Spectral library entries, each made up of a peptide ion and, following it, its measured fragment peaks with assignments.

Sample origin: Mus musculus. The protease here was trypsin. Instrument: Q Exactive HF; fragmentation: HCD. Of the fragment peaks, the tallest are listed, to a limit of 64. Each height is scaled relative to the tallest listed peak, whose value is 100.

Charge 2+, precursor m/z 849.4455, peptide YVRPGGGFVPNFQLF
(147.11, 7%)
(157.13, 5%)
(166.09, 8%) (y1+)
(167.08, 5%)
(175.12, 5%)
(183.15, 4%)
(187.14, 10%)
(201.12, 5%)
(212.10, 34%) (int PGG)
(214.16, 4%)
(215.14, 5%)
(242.15, 6%)
(263.14, 27%) (b2+)
(276.14, 11%)
(279.17, 12%) (y2+)
(284.13, 5%)
(305.04, 5%)
(305.07, 24%)
(310.14, 11%)
(328.15, 9%)
(334.18, 4%)
(359.17, 21%) (int PNF)
(376.20, 8%)
(389.22, 7%) (y3-H2O+)
(393.18, 5%)
(411.19, 53%)
(416.19, 5%) (int PGGGF)
(419.24, 8%) (b3+)
(422.29, 6%)
(429.20, 10%)
(459.24, 5%)
(470.20, 4%)
(487.23, 29%) (int PNFQ)
(515.27, 6%) (int PGGGFV)
(553.28, 4%)
(579.30, 5%)
(600.32, 7%) (int PNFQL)
(626.81, 4%)
(646.34, 5%) (b12++)
(646.83, 8%)
(671.36, 5%)
(673.40, 6%)
(708.39, 7%)
(717.26, 16%)
(745.32, 5%)
(765.39, 9%) (y6+)
(767.40, 5%)
(806.43, 4%)
(834.43, 11%) (b8+)
(852.38, 4%)
(893.38, 5%)
(905.50, 52%) (a9+)
(933.50, 100%) (b9+)
(935.53, 10%)
(1018.55, 5%)
(1105.55, 56%)
(1144.59, 23%) (b11+)
(1222.68, 5%)
(1263.66, 8%) (a12+)
(1291.66, 17%) (b12+)
(1330.70, 6%)
(1379.70, 5%)
(1391.72, 6%) (a13+)
(1419.72, 10%) (b13+)
Confidence: near certain, 99%

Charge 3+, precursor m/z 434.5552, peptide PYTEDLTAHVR
(147.11, 6%)
(158.09, 5%) (y1-NH3+)
(173.08, 7%)
(173.13, 8%)
(175.12, 37%) (y1+)
(178.05, 7%)
(185.09, 5%)
(187.10, 7%)
(192.10, 12%)
(201.12, 10%)
(202.11, 13%)
(203.10, 19%) (int TE-CO)
(206.13, 16%) (y3++)
(209.77, 48%)
(209.79, 37%)
(209.79, 10%)
(210.03, 5%)
(210.95, 17%)
(231.10, 13%) (int TE)
(233.13, 52%) (a2+)
(237.12, 12%) (int YT-CO)
(241.65, 12%) (y4++)
(247.11, 10%) (int YT-H2O)
(261.12, 16%) (b2+)
(265.12, 8%) (int YT)
(273.96, 8%)
(274.19, 21%) (y2+)
(275.10, 7%)
(283.98, 9%)
(285.01, 7%)
(292.13, 6%)
(292.17, 9%) (y5++)
(304.93, 29%)
(305.06, 14%)
(317.03, 12%)
(320.12, 10%)
(329.18, 6%)
(334.73, 25%)
(341.05, 10%)
(346.12, 23%) (int TED)
(347.95, 100%)
(364.02, 6%)
(371.18, 7%)
(394.22, 6%) (y3-NH3+)
(406.23, 7%) (y7++)
(411.25, 33%) (y3+)
(415.95, 8%)
(416.04, 6%)
(461.74, 6%) (y8-H2O++)
(482.28, 48%) (y4+)
(491.21, 7%) (b4+)
(521.27, 6%) (y9++)
(526.31, 6%)
(583.33, 57%) (y5+)
(585.38, 9%)
(588.23, 8%) (b5-H2O+)
(606.24, 23%) (b5+)
(618.32, 6%)
(623.32, 5%)
(685.39, 17%)
(696.42, 20%) (y6+)
(811.44, 49%) (y7+)
(940.49, 20%) (y8+)
(1041.53, 10%) (y9+)
Confidence: near certain, 99%

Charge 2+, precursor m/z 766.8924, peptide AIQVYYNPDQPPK
(147.11, 6%) (y1+)
(157.13, 36%) (a2+)
(175.12, 7%)
(178.05, 3%)
(181.06, 3%)
(182.13, 3%)
(183.11, 7%)
(185.13, 30%) (b2+)
(200.14, 18%) (int QV-CO)
(208.86, 41%)
(208.88, 9%)
(210.12, 3%)
(216.10, 5%)
(226.15, 3%) (y2-H2O+)
(228.13, 13%) (int QV)
(242.15, 5%) (int IQ)
(244.17, 18%) (y2+)
(263.14, 2%) (int VY)
(270.14, 4%)
(278.11, 5%) (int YN)
(299.14, 3%)
(305.05, 5%)
(305.07, 4%)
(313.19, 81%) (b3+)
(313.21, 3%)
(323.21, 5%) (y3-H2O+)
(341.15, 11%) (int PDQ)
(341.19, 3%)
(341.22, 100%) (y3+)
(344.16, 3%)
(374.17, 5%)
(384.26, 4%) (a4+)
(391.20, 5%) (int QVY)
(412.26, 22%) (b4+)
(419.24, 5%)
(431.23, 4%)
(438.20, 3%) (int PDQP)
(441.18, 5%) (int YYN)
(451.27, 11%) (y4-H2O+)
(452.25, 20%) (y4-NH3+)
(455.19, 6%) (int NPDQ)
(469.28, 16%) (y4+)
(530.30, 3%)
(542.21, 2%)
(584.30, 3%) (y5+)
(653.36, 11%)
(663.35, 3%) (y6-H2O+)
(665.83, 11%) (y11-H2O++)
(681.36, 43%) (y6+)
(719.33, 3%)
(764.29, 2%)
(778.37, 3%) (y7-NH3+)
(781.32, 6%)
(781.41, 7%)
(795.40, 25%) (y7+)
(838.40, 2%)
(880.38, 4%)
(896.44, 7%)
(947.38, 2%)
(958.46, 35%) (y8+)
(1121.53, 52%) (y9+)
(1220.60, 28%) (y10+)
(1332.63, 3%)
(1348.65, 4%) (y11+)
Confidence: near certain, 99%

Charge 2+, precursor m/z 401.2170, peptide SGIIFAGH
(143.12, 15%)
(145.06, 13%) (b2+)
(147.11, 15%)
(156.08, 100%) (y1+)
(157.13, 33%)
(158.09, 4%)
(166.06, 6%)
(167.09, 5%)
(169.09, 4%)
(175.12, 21%)
(185.08, 8%)
(185.13, 32%)
(185.17, 6%)
(195.09, 11%) (y2-H2O+)
(199.07, 8%)
(199.18, 21%) (int II-CO)
(201.12, 8%)
(202.11, 26%)
(213.10, 80%) (y2+)
(213.11, 5%)
(213.12, 10%)
(217.08, 6%)
(225.10, 5%)
(227.07, 5%)
(227.18, 5%) (int II)
(230.15, 5%) (a3+)
(233.07, 6%)
(233.17, 11%) (int IF-CO)
(240.11, 4%)
(251.15, 5%)
(255.12, 5%)
(258.15, 33%) (b3+)
(260.20, 5%)
(261.16, 8%) (int IF)
(268.11, 4%)
(270.11, 8%)
(284.14, 55%) (y3+)
(285.14, 21%)
(288.12, 10%)
(288.20, 45%)
(295.12, 4%)
(305.06, 25%)
(312.11, 4%)
(327.19, 9%)
(343.00, 6%)
(344.98, 5%)
(359.03, 4%)
(371.23, 7%) (b4+)
(372.17, 4%)
(383.19, 6%)
(383.22, 20%)
(383.29, 8%)
(396.17, 4%)
(403.23, 7%)
(413.19, 4%) (y4-H2O+)
(419.00, 33%)
(431.20, 78%) (y4+)
(431.24, 5%)
(516.32, 12%)
(526.28, 5%)
(544.29, 61%) (y5+)
(558.30, 5%)
(607.19, 4%)
(715.03, 10%)
Confidence: near certain, 99%